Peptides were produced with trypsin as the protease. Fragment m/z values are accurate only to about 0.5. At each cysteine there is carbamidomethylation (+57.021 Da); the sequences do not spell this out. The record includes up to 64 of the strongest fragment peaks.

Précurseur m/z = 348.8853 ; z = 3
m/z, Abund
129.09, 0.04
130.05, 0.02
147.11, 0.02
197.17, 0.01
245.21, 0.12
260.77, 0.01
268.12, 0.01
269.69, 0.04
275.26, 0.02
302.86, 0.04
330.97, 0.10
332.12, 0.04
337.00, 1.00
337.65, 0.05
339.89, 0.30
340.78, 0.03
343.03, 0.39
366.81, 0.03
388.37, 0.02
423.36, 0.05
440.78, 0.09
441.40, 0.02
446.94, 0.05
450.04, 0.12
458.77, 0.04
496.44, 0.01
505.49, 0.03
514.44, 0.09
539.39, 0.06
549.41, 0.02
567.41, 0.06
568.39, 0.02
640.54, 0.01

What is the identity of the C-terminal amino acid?
Lysine, K.

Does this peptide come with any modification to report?
None.

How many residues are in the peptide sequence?
A total of 9 residues.

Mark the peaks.
y1 +K = 147.11, y3 +IK = 388.37, y5++ +DT = 302.86, y6++ +K = 366.81, y8++ +AI = 458.77, b4 = 441.40, y1-H2O = 129.09, b5-H2O++ = 269.69, b8-H2O++ = 440.78, y4++ or y6+++ = 245.21, b8++ or y8-H2O++ = 450.04, precursor-H2O+++ = 343.03

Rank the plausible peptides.
QAIKDTIKK - secure, 99%

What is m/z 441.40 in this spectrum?
mz=441.40; ion=b4; description=the first 4 residues (QAIK), charge 1+

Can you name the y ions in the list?
y1, y3, y5, y6 and y8.

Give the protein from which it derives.
Cell division protein FtsA (ftsA, P63764), residues 54 to 62.